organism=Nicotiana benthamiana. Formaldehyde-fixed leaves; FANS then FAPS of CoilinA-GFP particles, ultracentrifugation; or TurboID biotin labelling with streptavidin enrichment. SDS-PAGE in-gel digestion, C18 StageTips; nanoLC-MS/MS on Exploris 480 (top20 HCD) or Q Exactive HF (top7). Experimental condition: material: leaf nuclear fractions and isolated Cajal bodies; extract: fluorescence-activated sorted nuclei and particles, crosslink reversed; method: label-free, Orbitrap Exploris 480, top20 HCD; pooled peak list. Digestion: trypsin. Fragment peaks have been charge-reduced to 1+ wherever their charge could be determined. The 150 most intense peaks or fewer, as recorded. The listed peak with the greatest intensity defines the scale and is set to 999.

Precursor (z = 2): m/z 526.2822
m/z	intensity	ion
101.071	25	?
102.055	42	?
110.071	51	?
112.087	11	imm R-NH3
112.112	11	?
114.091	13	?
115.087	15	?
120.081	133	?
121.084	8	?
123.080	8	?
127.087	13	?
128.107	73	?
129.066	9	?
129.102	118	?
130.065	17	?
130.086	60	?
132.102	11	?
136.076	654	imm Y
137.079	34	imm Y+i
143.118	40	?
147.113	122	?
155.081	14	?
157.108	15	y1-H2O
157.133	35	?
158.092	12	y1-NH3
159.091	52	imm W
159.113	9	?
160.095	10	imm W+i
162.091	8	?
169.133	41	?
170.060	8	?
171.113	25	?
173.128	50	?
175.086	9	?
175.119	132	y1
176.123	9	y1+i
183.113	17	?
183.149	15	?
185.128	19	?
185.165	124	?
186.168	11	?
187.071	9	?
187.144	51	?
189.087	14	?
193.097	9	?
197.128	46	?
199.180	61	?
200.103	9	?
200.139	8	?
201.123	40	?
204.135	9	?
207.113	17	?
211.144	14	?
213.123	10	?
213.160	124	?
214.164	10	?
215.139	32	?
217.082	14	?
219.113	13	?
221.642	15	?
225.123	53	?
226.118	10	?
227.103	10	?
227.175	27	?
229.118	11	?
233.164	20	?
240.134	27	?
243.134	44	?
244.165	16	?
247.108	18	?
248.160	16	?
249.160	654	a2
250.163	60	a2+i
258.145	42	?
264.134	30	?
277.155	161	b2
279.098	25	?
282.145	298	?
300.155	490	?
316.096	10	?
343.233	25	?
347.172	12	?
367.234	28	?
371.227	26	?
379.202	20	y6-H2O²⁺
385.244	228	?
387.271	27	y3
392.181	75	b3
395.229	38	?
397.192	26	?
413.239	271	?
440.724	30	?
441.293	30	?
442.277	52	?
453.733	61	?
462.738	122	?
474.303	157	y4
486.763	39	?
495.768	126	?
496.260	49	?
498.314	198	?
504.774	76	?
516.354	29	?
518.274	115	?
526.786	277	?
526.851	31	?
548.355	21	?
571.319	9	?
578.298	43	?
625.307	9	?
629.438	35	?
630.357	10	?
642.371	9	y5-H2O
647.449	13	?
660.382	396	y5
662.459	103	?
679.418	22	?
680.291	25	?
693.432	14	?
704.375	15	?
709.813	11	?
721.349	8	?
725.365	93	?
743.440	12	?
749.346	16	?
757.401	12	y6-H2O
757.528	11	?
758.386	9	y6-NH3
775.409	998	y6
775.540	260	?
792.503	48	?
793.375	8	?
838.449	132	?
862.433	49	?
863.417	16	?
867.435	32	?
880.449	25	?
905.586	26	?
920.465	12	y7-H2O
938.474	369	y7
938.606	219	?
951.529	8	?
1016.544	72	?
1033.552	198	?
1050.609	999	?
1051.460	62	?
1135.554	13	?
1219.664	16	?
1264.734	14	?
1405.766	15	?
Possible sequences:
- LYDWSLVR 99%
Modifications: none
Calculated monoisotopic mass: 1050.5498 Da
Cleavages seen: 6 of 7
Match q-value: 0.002
Residues the ladder does not order: L6-V7